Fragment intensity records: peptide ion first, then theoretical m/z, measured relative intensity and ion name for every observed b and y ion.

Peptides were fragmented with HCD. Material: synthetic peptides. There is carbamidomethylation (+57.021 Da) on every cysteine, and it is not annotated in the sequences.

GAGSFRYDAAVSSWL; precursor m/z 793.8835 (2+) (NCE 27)
```
129.066		3 (b2)
132.102		4 (y1)
186.087		1 (b3)
318.181		100 (y2)
405.213		11 (y3)
463.212		5 (b9 2+)
492.245		15 (y4)
498.730		23 (b10 2+)
548.265		30 (b11 2+)
576.289		5 (b6)
591.314		5 (y5)
591.781		9 (b12 2+)
635.297		4 (b13 2+)
739.352		2 (b7)
854.379		15 (b8)
925.416		16 (b9)
996.453		65 (b10)
1095.522		95 (b11)
1182.554		43 (b12)
1269.586		99 (b13)
1455.665		4 (b14)
```

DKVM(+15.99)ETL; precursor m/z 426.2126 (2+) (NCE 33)
```
132.102		100 (y1)
233.150		33 (y2)
244.129		26 (b2)
245.620		5 (b4 2+)
310.141		7 (b5 2+)
343.198		22 (b3)
360.665		12 (b6 2+)
490.233		21 (b4)
509.228		1 (y4)
608.296		1 (y5)
619.276		17 (b5)
720.323		8 (b6)
736.391		1 (y6)
```

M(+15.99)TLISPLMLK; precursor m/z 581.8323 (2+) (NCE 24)
```
147.113		8 (y1)
249.090		76 (b2)
260.197		9 (y2)
362.174		41 (b3)
391.237		5 (y3)
401.249		1 (y7 2+)
457.791		2 (y8 2+)
475.258		16 (b4)
562.291		4 (b5)
601.374		26 (y5)
688.406		94 (y6)
772.427		2 (b7)
801.490		100 (y7)
903.468		3 (b8)
914.574		61 (y8)
1015.622		11 (y9)
```

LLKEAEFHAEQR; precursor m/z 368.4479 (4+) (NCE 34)
```
175.119		54 (y1)
303.178		52 (y2)
320.662		55 (y5 2+)
394.196		40 (y6 2+)
415.539		6 (y10 3+)
432.220		36 (y3)
458.717		9 (y7 2+)
494.236		30 (y8 2+)
503.257		100 (y4)
558.757		37 (y9 2+)
622.805		16 (y10 2+)
640.316		52 (y5)
787.385		25 (y6)
916.427		13 (y7)
987.464		9 (y8)
1116.507		4 (y9)
```

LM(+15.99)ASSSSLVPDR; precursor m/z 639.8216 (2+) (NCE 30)
```
175.119		18 (y1)
261.127		39 (b2)
332.164		13 (b3)
387.199		70 (y3)
419.196		6 (b4)
486.267		12 (y4)
506.228		1 (b5)
583.280		4 (y11 2+)
599.351		7 (y5)
680.292		1 (b7)
686.383		13 (y6)
773.415		21 (y7)
793.376		1 (b8)
860.447		28 (y8)
892.444		3 (b9)
947.479		40 (y9)
989.497		2 (b10)
1018.516		100 (y10)
1165.552		3 (y11)
```

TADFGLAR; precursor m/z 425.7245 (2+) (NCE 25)
```
173.092		42 (b2)
175.119		3 (y1)
246.156		4 (y2)
282.169		2 (y5 2+)
288.119		22 (b3)
339.682		1 (y6 2+)
359.240		3 (y3)
375.201		1 (y7 2+)
416.262		31 (y4)
435.187		1 (b4)
492.209		1 (b5)
563.330		35 (y5)
605.293		1 (b6)
676.330		1 (b7)
678.357		100 (y6)
749.394		12 (y7)
```

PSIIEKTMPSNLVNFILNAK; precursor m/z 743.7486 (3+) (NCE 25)
```
147.113		12 (y1)
185.092		22 (b2)
218.150		6 (y2)
298.176		13 (b3)
332.193		20 (y3)
445.277		11 (y4)
540.303		10 (b5)
558.361		25 (y5)
599.810		26 (b11 2+)
656.352		51 (b12 2+)
665.380		29 (y12 2+)
668.398		10 (b6)
705.429		24 (y6)
705.887		26 (b13 2+)
762.908		11 (b14 2+)
819.472		100 (y7)
836.442		25 (b15 2+)
900.486		24 (b8)
909.993		21 (y16 2+)
918.541		59 (y8)
966.535		39 (y17 2+)
1023.077		43 (y18 2+)
1031.625		14 (y9)
1066.593		26 (y19 2+)
```

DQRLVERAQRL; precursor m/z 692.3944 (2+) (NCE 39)
```
132.102		3 (y1)
244.093		13 (b2)
288.203		7 (y2)
400.194		12 (b3)
416.262		3 (y3)
436.259		3 (y7 2+)
449.249		3 (b7 2+)
487.299		8 (y4)
492.801		3 (y8 2+)
570.852		4 (y9 2+)
612.346		8 (b5)
626.847		83 (b10 2+)
634.881		100 (y10 2+)
643.400		8 (y5)
741.389		15 (b6)
984.595		5 (y8)
1096.586		4 (b9)
```

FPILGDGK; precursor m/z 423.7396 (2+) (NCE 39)
```
147.113		44 (y1)
204.134		91 (y2)
245.128		17 (b2)
319.161		20 (y3)
350.205		10 (y7 2+)
358.213		8 (b3)
376.183		52 (y4)
489.267		100 (y5)
602.351		41 (y6)
699.404		12 (y7)
```

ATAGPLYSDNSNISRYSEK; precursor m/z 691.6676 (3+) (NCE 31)
```
147.113		10 (y1)
173.092		30 (b2)
301.151		14 (b4)
363.187		3 (y3)
526.251		3 (y4)
542.275		3 (y9 2+)
599.297		13 (y10 2+)
656.810		10 (y11 2+)
682.352		5 (y5)
700.326		53 (y12 2+)
769.384		12 (y6)
781.858		100 (y13 2+)
838.400		34 (y14 2+)
882.468		5 (y7)
886.926		70 (y15 2+)
899.424		6 (b17 2+)
915.437		73 (y16 2+)
950.955		54 (y17 2+)
1083.543		6 (y9)
1197.586		6 (y10)
1312.613		6 (y11)
1399.645		12 (y12)
1562.708		9 (y13)
```

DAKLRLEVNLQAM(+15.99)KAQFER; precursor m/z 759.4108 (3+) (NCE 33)
```
175.119		55 (y1)
187.071		10 (b2)
304.162		10 (y2)
315.166		3 (b3)
389.714		16 (y6 2+)
413.743		10 (b7 2+)
428.250		7 (b4)
451.230		23 (y3)
463.232		10 (y7 2+)
463.277		9 (b8 2+)
498.750		19 (y8 2+)
520.298		52 (b9 2+)
576.840		40 (b10 2+)
579.289		37 (y4)
584.352		11 (b5)
619.322		9 (y10 2+)
640.870		28 (b11 2+)
650.326		100 (y5)
676.388		19 (b12 2+)
697.436		4 (b6)
725.877		3 (y12 2+)
778.421		53 (y6)
790.398		7 (y13 2+)
826.478		22 (b7)
849.472		5 (b15 2+)
913.501		3 (b16 2+)
925.456		19 (y7)
996.493		37 (y8)
1039.589		43 (b9)
1045.581		3 (y17 2+)
1152.674		29 (b10)
1280.732		10 (b11)
1351.769		7 (b12)
```